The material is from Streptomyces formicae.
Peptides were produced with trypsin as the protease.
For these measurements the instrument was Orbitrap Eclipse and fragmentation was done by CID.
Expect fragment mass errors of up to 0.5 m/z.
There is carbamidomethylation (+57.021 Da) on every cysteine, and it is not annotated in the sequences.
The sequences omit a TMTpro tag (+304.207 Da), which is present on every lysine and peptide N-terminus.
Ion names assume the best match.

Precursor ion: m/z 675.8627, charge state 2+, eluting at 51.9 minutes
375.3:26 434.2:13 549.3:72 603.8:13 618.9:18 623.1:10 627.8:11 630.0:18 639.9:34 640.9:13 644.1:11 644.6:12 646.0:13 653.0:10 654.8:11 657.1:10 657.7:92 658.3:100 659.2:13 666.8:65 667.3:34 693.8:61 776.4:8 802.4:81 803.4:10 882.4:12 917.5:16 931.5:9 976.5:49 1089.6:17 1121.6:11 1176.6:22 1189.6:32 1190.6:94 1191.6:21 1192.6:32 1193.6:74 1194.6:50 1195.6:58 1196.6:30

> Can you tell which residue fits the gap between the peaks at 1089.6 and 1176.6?
The separation is 87.0, consistent with serine (S) at residue mass 87.0.

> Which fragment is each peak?
y3 (375.3) | y7 (802.4) | y8 (917.5) | b1 (434.2) | b2 (549.3) | b4 (776.4) | b6 (976.5) | b7 (1089.6) | b8 (1176.6) | prec-H2O++ (666.8) | y7 13C (803.4)

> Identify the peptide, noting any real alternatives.
EDINAEISR
How sure: 99%
Close rivals: nothing close

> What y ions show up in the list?
y3, y7 and y8.

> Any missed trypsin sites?
No site was missed.

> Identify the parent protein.
Putative M protein (KY5_5515c, A0A291QGF4), residues 1243 to 1251.

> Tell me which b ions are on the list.
b1, b2, b4, b6, b7 and b8.